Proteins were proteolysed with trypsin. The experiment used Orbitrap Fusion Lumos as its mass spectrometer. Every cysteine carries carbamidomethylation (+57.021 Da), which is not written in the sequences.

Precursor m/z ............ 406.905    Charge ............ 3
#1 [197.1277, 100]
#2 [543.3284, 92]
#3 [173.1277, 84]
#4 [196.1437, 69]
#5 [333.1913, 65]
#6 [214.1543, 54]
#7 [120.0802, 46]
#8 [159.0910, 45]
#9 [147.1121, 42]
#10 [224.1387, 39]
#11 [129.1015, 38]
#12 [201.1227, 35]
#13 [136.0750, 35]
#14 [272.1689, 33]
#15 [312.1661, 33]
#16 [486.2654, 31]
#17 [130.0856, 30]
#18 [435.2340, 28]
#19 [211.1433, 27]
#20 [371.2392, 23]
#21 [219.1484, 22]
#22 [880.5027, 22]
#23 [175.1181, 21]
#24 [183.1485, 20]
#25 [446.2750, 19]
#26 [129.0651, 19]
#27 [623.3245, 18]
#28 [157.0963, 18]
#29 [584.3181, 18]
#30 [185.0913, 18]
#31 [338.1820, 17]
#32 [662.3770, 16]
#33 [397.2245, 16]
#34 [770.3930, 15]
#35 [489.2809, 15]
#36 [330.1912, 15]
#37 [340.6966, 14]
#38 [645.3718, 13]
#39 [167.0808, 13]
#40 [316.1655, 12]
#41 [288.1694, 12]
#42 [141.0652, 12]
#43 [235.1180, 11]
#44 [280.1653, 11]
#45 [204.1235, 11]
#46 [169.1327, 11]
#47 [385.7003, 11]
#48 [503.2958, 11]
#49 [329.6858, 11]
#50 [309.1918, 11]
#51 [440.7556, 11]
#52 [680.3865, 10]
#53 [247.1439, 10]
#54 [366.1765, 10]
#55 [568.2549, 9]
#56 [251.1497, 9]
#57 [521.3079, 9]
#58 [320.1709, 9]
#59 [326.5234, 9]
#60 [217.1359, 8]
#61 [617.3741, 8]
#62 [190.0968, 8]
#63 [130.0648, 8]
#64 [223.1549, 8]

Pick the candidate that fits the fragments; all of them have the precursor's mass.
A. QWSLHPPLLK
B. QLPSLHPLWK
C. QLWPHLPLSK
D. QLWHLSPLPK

B; QLPSLHPLWK.

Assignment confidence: very high
Annotation:
129.10 y1-H2O
130.09 y1-NH3
147.11 y1
159.09 imm W
214.15 a2
224.14 b2-H2O
272.17 y4^2+
316.17 y2-NH3
320.17 internal SLH-H2O
326.52 y8^3+
329.69 b6-H2O^2+
333.19 y2
338.18 internal SLH
340.70 y5^2+
397.22 internal PLW
435.23 internal PSLH
440.76 y7^2+
446.28 y3
489.28 y8^2+
521.31 b5-H2O
543.33 y4
645.37 internal PSLHPL
680.39 y5
880.50 y7